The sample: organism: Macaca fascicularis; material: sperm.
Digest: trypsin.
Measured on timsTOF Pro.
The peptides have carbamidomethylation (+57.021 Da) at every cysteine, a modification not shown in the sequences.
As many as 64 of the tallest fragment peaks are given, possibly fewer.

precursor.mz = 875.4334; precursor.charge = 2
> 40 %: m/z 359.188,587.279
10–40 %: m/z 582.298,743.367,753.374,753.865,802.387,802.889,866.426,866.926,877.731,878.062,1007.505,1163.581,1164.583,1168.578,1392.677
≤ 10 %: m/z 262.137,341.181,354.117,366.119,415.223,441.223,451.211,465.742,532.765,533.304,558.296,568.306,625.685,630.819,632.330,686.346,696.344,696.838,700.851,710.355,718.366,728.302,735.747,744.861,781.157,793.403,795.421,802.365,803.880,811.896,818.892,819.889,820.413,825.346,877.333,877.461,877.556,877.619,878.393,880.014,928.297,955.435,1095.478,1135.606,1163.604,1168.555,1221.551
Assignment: LMSHLGRPDGVPMPDK (prob. 99%)
Calculated mass: 1748.8702 Da | Precursor mass error: -10.3 ppm | Matched intensity: 62% | Bond coverage: 11 of 15 | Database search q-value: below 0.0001 | Measured neutral mass: 1748.852 Da | Order not shown by the fragments: S3-L5, G6-R7, P8-D9
Fragment assignments: y5 587.28; y3 359.19; y7 743.37; b5 582.30; b9 1007.51; prec-NH3++ 866.93; b15++ M+1 802.89; b11 M+1 1164.58; b11 1163.58; prec-H2O++ 866.43; b15++ 802.39; y11 1168.58; y14++ 753.37; b12++ 630.82; b7 795.42; y15++ 818.89; y9 955.44; y3-H2O 341.18; b4-H2O 451.21; y6 686.35; y2 262.14; b10++ 532.77; y13-H2O++ 700.85; b13++ 696.34; y12-H2O++ 632.33; y14-NH3++ 744.86